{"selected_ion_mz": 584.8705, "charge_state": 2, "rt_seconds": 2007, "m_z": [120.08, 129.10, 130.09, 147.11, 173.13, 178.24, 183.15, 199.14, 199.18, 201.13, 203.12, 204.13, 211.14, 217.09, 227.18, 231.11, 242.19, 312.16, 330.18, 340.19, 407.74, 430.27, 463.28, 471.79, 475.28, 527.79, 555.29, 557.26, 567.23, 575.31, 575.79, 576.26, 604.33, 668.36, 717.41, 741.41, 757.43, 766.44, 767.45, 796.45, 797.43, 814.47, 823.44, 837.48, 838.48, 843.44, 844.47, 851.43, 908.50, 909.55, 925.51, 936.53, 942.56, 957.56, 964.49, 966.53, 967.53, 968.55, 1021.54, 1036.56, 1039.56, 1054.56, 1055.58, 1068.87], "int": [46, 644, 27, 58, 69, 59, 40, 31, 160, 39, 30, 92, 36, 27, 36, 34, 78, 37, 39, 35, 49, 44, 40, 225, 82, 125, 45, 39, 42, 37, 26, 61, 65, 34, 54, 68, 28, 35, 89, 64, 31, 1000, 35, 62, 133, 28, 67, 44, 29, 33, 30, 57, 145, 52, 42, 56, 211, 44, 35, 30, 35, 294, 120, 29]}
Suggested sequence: ILKPIESQLK (50%); LLKPIESQLK (50%)
The I/L forms fit the peaks equally well.
Measured neutral mass: 1167.726 Da
Peak labels for the first candidate: 147.11 y1 | 475.28 y4 | 604.33 y5 | 717.41 y6 | 814.47 y7 | 407.74 y7(2+) | 942.56 y8 | 471.79 y8(2+) | 227.18 b2 | 909.55 b8 | 129.10 y1-H2O | 130.09 y1-NH3 | 242.19 y2-H2O | 796.45 y7-H2O | 797.43 y7-NH3 | 463.28 y8-NH3(2+) | 199.18 a2 | 340.19 int PIE | 668.36 int PIESQL

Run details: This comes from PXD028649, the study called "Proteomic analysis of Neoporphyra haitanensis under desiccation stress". Source species: Pyropia haitanensis. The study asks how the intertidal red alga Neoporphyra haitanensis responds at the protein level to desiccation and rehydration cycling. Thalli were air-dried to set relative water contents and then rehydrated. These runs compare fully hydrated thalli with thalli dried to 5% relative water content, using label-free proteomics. Sample conditions: material: thalli; treatment: hydrated (control). The digest was prepared with trypsin. Instrument: Orbitrap Fusion Lumos; fragmentation: HCD.